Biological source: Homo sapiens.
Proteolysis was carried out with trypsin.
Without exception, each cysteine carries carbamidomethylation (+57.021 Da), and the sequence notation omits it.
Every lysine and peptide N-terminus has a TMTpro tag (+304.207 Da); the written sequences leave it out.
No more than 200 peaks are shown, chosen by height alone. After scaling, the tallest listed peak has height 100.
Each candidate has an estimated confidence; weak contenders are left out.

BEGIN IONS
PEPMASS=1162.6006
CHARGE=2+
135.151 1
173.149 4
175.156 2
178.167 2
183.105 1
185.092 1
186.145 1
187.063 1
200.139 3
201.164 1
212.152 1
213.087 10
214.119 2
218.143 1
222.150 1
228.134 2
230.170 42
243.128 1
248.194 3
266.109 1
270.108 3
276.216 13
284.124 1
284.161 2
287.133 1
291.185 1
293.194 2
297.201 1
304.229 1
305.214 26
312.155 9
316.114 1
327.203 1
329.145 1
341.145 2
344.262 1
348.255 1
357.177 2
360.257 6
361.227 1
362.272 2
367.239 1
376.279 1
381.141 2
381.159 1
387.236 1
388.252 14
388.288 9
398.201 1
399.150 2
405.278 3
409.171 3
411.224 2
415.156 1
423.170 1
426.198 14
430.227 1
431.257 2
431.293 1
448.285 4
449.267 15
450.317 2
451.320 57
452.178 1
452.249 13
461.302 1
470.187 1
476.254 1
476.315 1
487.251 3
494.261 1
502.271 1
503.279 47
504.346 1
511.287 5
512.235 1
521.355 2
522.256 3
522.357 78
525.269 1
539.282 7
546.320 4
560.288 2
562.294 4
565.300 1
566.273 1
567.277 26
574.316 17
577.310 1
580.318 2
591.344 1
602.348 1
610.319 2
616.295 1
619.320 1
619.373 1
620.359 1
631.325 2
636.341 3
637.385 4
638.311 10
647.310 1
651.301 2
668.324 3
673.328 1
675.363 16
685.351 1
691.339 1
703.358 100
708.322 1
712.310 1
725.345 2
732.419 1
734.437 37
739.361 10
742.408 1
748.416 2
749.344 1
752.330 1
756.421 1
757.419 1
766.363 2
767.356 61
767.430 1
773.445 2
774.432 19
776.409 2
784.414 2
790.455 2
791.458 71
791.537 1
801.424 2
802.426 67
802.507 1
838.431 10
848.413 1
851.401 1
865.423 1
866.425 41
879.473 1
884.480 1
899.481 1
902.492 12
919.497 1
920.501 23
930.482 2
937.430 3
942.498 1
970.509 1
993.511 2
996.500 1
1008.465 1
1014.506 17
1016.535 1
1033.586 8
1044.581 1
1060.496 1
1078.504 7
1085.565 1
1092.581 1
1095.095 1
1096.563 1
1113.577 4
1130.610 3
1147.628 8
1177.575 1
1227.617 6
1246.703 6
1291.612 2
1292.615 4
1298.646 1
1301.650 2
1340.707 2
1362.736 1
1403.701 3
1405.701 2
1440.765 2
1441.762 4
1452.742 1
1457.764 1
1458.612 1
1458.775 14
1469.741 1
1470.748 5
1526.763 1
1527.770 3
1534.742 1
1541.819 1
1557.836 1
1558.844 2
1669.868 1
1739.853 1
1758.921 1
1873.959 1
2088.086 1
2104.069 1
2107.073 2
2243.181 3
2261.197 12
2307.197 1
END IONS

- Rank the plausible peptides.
  1. M[+15.9949]DAEVPDVNIEGPDAK [0.99]

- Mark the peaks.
  135.151 (reporter ion) | 185.092 (PD-CO internal) | 200.139 (NI-CO internal) | 213.087 (PD internal) | 214.119 (VN internal) | 228.134 (NI internal) | 270.108 (GPD internal) | 284.124 (EGP internal) | 305.214 (intact tag) | 312.155 (VPD internal) | 316.114 (DAE internal) | 327.203 (VNI internal) | 329.145 (DVN internal) | 341.145 (GPDA internal) | 357.177 (NIE internal) | 399.150 (EGPD internal) | 411.224 (VPDV internal) | 426.198 (PDVN internal) | 451.320 (y1) | 452.249 (b1) | 503.279 (b2-CH4SO) | 504.346 (y2-H2O) | 522.357 (y2) | 539.282 (a2) | 567.277 (b2) | 574.316 (y8++) | 610.319 (a3) | 619.373 (y3-H2O) | 620.359 (y3-NH3) | 637.385 (y3) | 638.311 (b3) | 668.324 (PDVNIE internal) | 703.358 (b4-CH4SO) | 734.437 (y4) | 739.361 (a4) | 749.344 (b4-H2O) | 767.356 (b4) | 773.445 (y5-H2O) | 774.432 (y5-NH3) | 791.458 (y5) | 802.426 (b5-CH4SO) | 838.431 (a5) | 848.413 (b5-H2O) | 866.425 (b5) | 879.473 (y14++) | 899.481 (b6-CH4SO) | 902.492 (y6-H2O) | 920.501 (y6) | 1014.506 (b7-CH4SO) | 1033.586 (y7) | 1060.496 (b7-H2O) | 1078.504 (b7) | 1113.577 (b8-CH4SO) | 1130.610 (y8-NH3) | 1147.628 (y8) | 1177.575 (b8) | 1227.617 (b9-CH4SO) | 1246.703 (y9) | 1291.612 (b9) | 1340.707 (b10-CH4SO) | 1440.765 (y11-H2O) | 1458.775 (y11) | 1469.741 (b11-CH4SO) | 1526.763 (b12-CH4SO) | 1557.836 (y12) | 1669.868 (y13-NH3)